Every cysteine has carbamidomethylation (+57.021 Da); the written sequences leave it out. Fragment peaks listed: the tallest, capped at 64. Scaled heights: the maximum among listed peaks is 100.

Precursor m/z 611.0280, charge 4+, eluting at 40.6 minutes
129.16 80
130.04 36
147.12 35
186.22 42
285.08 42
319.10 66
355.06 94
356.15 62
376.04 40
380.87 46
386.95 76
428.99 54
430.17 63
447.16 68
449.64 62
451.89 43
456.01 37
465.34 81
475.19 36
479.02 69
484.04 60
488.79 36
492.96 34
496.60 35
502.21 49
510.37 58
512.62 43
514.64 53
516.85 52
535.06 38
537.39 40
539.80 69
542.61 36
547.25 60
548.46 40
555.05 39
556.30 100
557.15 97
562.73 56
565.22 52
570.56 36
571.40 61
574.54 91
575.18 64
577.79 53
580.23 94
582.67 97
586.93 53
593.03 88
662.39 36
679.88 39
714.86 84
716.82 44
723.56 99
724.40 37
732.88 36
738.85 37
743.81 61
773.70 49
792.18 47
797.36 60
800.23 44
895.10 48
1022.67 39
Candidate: VNRADS[+79.9663]GDTSSIHSSANNTKGDK
Certainty: 0.65
Alternatives: VNRADSGDT[+79.9663]SSIHSSANNTKGDK (0.20); VNRADSGDTS[+79.9663]SIHSSANNTKGDK (0.10)
Too few site-determining ions to place the modification firmly.
Organism: Saccharomyces cerevisiae
Observed mass: 2440.083 Da
Matched peaks (first sequence):
147.12  y(1)
319.10  y(3)
447.16  y(4)
556.30  b(5)
580.23  y(11)++
586.93  precursor-H3PO4++++
662.39  y(6)
679.88  y(13)++
723.56  y(14)++

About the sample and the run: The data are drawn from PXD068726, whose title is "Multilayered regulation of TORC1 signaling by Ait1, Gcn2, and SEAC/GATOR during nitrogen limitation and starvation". Organism: Saccharomyces cerevisiae. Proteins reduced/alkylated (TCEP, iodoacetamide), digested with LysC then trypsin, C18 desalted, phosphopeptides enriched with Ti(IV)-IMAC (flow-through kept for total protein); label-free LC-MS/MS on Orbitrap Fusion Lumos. Proteins were digested with trypsin. Spectra from Orbitrap Fusion Lumos. MS2 resolution: low (0.5 m/z tolerance).